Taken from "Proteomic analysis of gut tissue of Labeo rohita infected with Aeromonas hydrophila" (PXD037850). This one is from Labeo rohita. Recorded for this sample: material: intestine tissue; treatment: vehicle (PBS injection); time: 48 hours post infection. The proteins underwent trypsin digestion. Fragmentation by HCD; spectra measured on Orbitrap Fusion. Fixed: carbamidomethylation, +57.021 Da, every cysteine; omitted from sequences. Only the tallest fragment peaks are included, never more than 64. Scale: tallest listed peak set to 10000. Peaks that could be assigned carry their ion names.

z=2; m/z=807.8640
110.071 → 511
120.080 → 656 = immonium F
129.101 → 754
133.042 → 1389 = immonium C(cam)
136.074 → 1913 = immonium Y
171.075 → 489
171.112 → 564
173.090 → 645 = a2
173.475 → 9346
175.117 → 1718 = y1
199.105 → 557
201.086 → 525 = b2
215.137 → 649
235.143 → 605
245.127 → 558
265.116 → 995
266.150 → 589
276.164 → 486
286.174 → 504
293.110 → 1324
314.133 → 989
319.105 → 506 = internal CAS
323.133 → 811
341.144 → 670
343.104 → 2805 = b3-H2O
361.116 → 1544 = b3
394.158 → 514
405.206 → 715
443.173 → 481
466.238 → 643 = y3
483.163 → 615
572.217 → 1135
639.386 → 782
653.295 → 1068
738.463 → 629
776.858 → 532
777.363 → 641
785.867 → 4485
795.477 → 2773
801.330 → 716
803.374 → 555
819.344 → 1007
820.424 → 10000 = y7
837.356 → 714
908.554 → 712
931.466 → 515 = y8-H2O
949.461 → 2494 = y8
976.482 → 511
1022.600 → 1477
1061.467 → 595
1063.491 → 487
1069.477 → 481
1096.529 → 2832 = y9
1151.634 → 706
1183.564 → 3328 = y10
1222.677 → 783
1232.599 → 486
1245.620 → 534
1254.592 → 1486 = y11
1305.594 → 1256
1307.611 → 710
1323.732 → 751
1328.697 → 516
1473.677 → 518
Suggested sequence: EACASFEPGSIQYR
ID confidence: 99%
Mods: only the fixed ones
Cleavages seen: 8 of 13
Protein match: Pyruvate kinase (H4Q32_013535, A0ABQ8LST0)
Organism: Labeo rohita